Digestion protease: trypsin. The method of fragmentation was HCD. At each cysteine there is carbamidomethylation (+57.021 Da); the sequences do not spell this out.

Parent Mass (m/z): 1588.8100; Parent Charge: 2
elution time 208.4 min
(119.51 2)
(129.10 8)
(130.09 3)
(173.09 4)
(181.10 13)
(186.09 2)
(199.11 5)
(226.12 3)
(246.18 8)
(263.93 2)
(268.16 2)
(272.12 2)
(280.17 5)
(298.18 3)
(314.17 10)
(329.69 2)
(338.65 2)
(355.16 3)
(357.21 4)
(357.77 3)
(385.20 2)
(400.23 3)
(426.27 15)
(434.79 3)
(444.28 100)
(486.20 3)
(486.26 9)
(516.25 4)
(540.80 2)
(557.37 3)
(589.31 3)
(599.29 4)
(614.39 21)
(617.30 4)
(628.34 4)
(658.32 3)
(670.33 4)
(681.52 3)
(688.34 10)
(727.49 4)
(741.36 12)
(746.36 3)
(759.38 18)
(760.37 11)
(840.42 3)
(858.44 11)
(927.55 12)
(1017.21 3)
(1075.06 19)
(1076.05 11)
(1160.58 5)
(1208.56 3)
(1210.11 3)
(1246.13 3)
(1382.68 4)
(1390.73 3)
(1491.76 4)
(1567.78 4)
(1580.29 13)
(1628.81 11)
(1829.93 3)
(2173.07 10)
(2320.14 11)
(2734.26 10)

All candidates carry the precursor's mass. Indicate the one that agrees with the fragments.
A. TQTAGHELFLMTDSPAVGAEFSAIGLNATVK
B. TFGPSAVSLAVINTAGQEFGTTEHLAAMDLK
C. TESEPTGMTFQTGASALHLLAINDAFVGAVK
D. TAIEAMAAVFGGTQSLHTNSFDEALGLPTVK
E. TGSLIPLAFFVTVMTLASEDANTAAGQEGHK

Chosen: D (TAIEAMAAVFGGTQSLHTNSFDEALGLPTVK).

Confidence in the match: secure
Assigned peaks:
ion	m/z
y1-H2O	129.10
y1-NH3	130.09
b2	173.09
int. PT-H2O	181.10
int. PT	199.11
y2	246.18
b3-H2O	268.16
int. PTV-H2O	280.17
int. PTV	298.18
int. AIE	314.17
y4-H2O	426.27
y4	444.28
b5	486.26
y5	557.37
a6	589.31
b6-H2O	599.29
y6	614.39
b6	617.30
b7-H2O	670.33
b7	688.34
y7	727.49
b8-H2O	741.36
b8	759.38
b9-H2O	840.42
b9	858.44
y9	927.55
y13	1390.73
y14	1491.76
precursor-NH3 2+	1580.29
y15	1628.81